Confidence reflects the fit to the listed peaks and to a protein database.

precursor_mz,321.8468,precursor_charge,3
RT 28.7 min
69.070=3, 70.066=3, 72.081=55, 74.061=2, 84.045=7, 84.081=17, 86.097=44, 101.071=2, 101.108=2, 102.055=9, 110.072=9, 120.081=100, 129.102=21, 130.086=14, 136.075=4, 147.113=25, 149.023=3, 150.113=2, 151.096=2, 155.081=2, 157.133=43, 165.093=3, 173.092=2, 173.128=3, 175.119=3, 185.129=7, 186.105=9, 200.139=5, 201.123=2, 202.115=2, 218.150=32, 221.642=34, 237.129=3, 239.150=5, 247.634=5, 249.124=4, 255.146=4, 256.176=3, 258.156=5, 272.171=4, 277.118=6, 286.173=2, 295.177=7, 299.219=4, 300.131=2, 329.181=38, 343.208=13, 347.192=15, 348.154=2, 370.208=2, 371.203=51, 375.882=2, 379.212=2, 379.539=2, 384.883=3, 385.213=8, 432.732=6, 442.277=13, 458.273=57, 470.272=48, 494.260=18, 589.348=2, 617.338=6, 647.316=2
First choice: VRDVFEAK
Estimated confidence: 99%
Not ruled out: none found
Modified residues: none
Calculated monoisotopic mass: 962.5185 Da
Share of listed intensity explained: 66%
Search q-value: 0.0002
Protein match: Inosine-5'-monophosphate dehydrogenase 2 (IMPDH2, P12268)
Protein positions: 127-134
Species: Homo sapiens
Observed mass: 962.519 Da
Peak identities: 72.081 immonium V, 74.061 y1^2, 84.045 immonium E-H2O, 84.081 immonium K-NH3, 101.108 immonium K, 102.055 immonium E, 120.081 b2-NH3^2, 129.102 y1-H2O, 130.086 y1-NH3, 147.113 y1, 165.093 y3-H2O^2, 186.105 b3^2, 200.139 y2-H2O, 201.123 y2-NH3, 218.150 y2, 239.150 b2-NH3, 247.634 y4^2, 249.124 internal FE-CO, 256.176 b2, 277.118 internal FE, 329.181 y3-H2O, 343.208 a3, 347.192 y3, 348.154 internal FEA, 371.203 b3, 432.732 y7^2, 442.277 a4, 470.272 b4, 494.260 y4, 589.348 a5, 617.338 b5

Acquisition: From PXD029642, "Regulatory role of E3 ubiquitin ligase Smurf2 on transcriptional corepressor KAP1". Derived from Homo sapiens. The sample: strain: HEK293T; material: cells; genotype: FLAG-KAP1 overexpression. The enzyme used for digestion was trypsin. MS instrument: Q Exactive | fragmentation: HCD.